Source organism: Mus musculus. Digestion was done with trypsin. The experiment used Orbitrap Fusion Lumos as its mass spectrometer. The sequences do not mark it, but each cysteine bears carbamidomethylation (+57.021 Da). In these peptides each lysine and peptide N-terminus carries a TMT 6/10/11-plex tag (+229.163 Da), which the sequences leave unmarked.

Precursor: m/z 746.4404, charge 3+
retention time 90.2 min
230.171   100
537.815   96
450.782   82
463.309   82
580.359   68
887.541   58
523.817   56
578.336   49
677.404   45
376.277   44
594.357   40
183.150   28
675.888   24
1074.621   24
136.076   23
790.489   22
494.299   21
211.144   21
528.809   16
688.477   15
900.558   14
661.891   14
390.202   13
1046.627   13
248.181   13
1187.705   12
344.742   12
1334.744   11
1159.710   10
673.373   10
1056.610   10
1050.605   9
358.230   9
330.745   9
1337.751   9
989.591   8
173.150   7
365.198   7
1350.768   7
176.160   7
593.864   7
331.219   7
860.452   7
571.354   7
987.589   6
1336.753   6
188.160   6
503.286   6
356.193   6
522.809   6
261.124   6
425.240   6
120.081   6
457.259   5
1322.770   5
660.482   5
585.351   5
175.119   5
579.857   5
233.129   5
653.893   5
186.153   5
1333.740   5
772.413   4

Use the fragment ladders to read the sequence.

The neutral mass is 2236.299 Da for the 3+ precursor at m/z 746.4404.

The y-ion series, read from the C-terminus, with a start of 19.018 (water plus a proton):
y1 376.277: +357.259 = K(+229.16)
y2 463.309: +87.032 = S
y3 578.336: +115.027 = D
y4 677.404: +99.068 = V
y5 790.489: +113.085 = L/I
y6 887.541: +97.052 = P
y7 1050.605: +163.064 = Y
y? 1337.751: +287.146 = perhaps M + R, or T + W (order unknown)
Spacing between the final y ion and MH+: 899.56 = residues not identified by this step

Beginning at a proton (1.007), read the b ions from the N-terminus:
b1 331.219: +330.212 = T with the terminal +229.16
b2 688.477: +357.258 = K(+229.16)
b4 900.558: +212.081 = perhaps D + P (order unknown)
b5 987.589: +87.031 = S
b6 1074.621: +87.032 = S
b7 1187.705: +113.084 = L/I
b8 1350.768: +163.063 = Y

What the steps support is TK(212.081 Da)SSLYPLVDSK; they leave the rest open. I and L are not distinguished.

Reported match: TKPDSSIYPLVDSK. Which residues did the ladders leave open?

The gap of 212.081 is PD, calculated 212.080.
Total: 2236.292 Da calculated, 2236.299 Da from the precursor.

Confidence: firm, 99%
Fragment assignments:
376.28 y1
463.31 y2
578.34 y3
677.40 y4
790.49 y5
887.54 y6
1050.61 y7
1337.75 y10
331.22 b1
688.48 b2
344.74 b2++
900.56 b4
450.78 b4++
987.59 b5
494.30 b5++
1074.62 b6
537.82 b6++
1187.71 b7
594.36 b7++
1350.77 b8
675.89 b8++
1056.61 b6-H2O
528.81 b6-H2O++
585.35 b7-H2O++
1333.74 b8-NH3
660.48 a2
1046.63 a6
1159.71 a7
1322.77 a8
183.15 internal PL-CO
211.14 internal PL
233.13 internal YP-CO
261.12 internal YP
425.24 internal PLVD
136.08 Imm-Y
230.17 cleaved tag